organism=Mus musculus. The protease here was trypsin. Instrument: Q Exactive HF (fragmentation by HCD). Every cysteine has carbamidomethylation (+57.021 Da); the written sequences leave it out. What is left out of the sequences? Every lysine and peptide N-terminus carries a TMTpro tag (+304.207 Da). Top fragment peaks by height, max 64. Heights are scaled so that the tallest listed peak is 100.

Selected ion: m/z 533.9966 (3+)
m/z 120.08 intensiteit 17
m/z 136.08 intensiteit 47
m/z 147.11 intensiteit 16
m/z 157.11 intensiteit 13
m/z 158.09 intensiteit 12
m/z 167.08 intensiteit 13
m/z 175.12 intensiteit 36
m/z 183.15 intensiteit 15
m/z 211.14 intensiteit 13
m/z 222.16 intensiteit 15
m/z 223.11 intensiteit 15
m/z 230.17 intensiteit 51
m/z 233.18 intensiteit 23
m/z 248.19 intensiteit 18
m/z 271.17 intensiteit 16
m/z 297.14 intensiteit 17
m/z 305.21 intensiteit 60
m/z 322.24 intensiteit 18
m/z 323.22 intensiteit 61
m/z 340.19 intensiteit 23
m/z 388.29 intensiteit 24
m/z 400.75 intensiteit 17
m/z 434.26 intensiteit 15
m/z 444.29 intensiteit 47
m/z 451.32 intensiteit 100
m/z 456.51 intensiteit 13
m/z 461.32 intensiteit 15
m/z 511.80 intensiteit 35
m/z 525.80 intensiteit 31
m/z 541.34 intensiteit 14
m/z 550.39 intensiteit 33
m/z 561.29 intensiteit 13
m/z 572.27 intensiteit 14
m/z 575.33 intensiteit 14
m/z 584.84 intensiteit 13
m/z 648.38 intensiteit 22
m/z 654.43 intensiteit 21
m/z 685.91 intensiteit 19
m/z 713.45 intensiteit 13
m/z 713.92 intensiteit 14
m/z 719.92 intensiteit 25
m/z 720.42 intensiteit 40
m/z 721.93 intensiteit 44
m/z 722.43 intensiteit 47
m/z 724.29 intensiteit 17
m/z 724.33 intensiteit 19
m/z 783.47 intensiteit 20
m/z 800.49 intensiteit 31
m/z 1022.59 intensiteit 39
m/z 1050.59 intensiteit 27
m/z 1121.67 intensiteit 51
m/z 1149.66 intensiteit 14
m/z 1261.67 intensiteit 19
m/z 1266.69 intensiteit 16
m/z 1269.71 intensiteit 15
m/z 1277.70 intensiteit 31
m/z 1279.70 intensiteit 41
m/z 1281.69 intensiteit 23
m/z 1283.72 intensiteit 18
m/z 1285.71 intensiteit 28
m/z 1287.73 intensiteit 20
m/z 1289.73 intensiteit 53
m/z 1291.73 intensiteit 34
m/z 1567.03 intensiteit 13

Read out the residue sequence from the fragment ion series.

The precursor is at m/z 533.9966, its charge is 3+, and its neutral mass is 1598.968 Da.

Start at 19.018 (water plus a proton) and follow the y series from the C-terminus:
y1 451.32: +432.30 = K(+304.21)
y2 550.39: +99.07 = V
y3 713.45: +163.06 = Y
Intact peptide (MH+) less the final y ion: 886.53 = a stretch that the mass alone does not identify

We read the b series from the N-terminus, starting from a proton (1.007):
b1 461.32: +460.31 = R with the terminal +304.21
b ion 800.49: +339.17 = a stretch that the mass alone does not identify
b ion 1050.59: +250.10 = a mass that would fit S + Y
b ion 1149.66: +99.07 = V
Remaining mass between the last b ion and MH+ - H2O: 432.30 = K(+304.21)

Between the cleavages of b 800.49 and y 713.45, by the precursor mass: 87.04 = S

Putting the steps together: R[339.17]SYVK. This is not a full sequence.

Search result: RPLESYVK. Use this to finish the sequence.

339.17 Da is PLE, whose residues add up to 339.179.
The peptide's calculated mass is 1598.964 Da.

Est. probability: 95%
Annotation: {"451.32": "y1+", "305.21": "tag ion", "1121.67": "a7+", "136.08": "Y immonium", "1022.59": "a6+", "550.39": "y2+", "525.80": "b6++", "800.49": "b4+", "1050.59": "b6+", "340.19": "int. PLE", "654.43": "b3-NH3+", "783.47": "b4-NH3+", "400.75": "b4++", "271.17": "b2-NH3++", "461.32": "b1+", "575.33": "b7++", "1149.66": "b7+", "541.34": "b2-NH3+", "713.45": "y3+"}